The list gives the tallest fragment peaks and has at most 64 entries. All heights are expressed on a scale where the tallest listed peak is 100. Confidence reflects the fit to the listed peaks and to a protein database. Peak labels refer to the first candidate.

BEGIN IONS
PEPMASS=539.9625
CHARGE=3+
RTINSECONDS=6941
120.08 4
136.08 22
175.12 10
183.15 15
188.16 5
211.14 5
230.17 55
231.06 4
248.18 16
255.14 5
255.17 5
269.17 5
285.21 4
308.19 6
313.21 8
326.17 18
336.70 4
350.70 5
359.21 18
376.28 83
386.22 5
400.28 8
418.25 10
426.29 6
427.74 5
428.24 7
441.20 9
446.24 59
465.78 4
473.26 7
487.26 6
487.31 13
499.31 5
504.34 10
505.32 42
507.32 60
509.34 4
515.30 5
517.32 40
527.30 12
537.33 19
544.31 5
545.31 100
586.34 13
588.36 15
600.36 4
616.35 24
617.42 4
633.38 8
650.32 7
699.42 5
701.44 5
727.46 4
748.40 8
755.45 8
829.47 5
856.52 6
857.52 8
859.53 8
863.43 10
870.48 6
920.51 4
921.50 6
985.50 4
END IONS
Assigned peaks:
376.28: y1
505.32: y2
633.38: y3
748.40: y4
863.43: y5
359.21: b1
446.24: b2
545.31: b3
755.45: b5
870.48: b6
985.50: b7
487.31: y2-H2O
616.35: y3-NH3
308.19: y3-H2O(2+)
428.24: b2-H2O
527.30: b3-H2O
418.25: a2
517.32: a3
727.46: a5
183.15: int PL-CO
211.14: int PL
231.06: int DD
326.17: int PLD
441.20: int PLDD
230.17: whole tag
Leading candidate: [TMT6plex]-ESVPLDDQEK[TMT6plex] 99%
Molecular formula: C64[13C]8H118N14[15N]2O25 | Monoisotopic mass: 1616.8663 Da | Error: -0.4 ppm | Intensity explained: 63% | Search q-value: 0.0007 | Taxon: Homo sapiens | Neutral mass: 1616.866 Da | Order not shown by the fragments: P4-L5

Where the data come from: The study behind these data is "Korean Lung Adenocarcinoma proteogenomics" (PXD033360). Taxon: Homo sapiens. Conditions of this sample: material: lung tissue; clinical group: never-smoker lung adenocarcinoma without EGFR or ALK alteration; extract: tryptic peptides, high-pH reversed-phase fraction, global proteome; fraction: 9. Protein digestion was performed with trypsin. Instrument: Q Exactive, HCD.